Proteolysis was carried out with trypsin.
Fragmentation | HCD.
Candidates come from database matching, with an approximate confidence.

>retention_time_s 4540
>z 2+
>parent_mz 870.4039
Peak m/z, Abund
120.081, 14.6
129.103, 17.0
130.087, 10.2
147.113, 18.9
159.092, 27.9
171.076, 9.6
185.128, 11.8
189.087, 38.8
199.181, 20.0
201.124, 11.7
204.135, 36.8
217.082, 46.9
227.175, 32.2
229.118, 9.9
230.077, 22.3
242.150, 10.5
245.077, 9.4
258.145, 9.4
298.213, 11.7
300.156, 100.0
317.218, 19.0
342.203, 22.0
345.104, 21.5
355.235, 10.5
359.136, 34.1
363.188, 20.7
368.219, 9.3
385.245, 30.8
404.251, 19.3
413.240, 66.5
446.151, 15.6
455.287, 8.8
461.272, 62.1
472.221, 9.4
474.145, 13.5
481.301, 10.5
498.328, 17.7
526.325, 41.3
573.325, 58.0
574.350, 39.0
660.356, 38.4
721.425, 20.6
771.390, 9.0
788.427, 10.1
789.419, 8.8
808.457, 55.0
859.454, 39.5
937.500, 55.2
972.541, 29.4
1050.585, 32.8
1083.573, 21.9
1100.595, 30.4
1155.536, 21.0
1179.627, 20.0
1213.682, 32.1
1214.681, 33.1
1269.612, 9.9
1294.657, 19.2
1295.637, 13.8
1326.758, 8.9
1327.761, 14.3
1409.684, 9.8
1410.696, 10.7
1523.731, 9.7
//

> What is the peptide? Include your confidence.
SENDDELESFLGSLGK - secure, 99%

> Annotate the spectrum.
120.081 (F immonium), 129.103 (y1-H2O), 130.087 (y1-NH3), 147.113 (y1), 189.087 (a2), 204.135 (y2), 217.082 (b2), 258.145 (int. LGS), 317.218 (y3), 345.104 (int. NDD), 404.251 (y4), 446.151 (b4), 461.272 (y5), 474.145 (int. ENDD), 721.425 (y7), 808.457 (y8), 937.500 (y9), 1050.585 (y10), 1179.627 (y11), 1294.657 (y12), 1409.684 (y13), 1410.696 (y13 isotope), 1523.731 (y14)

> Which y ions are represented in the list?
y1, y2, y3, y4, y5, y7, y8, y9, y10, y11, y12, y13 and y14.

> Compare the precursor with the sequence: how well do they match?
Referenced to the computed m/z of 870.4021, the error is +2.0 ppm.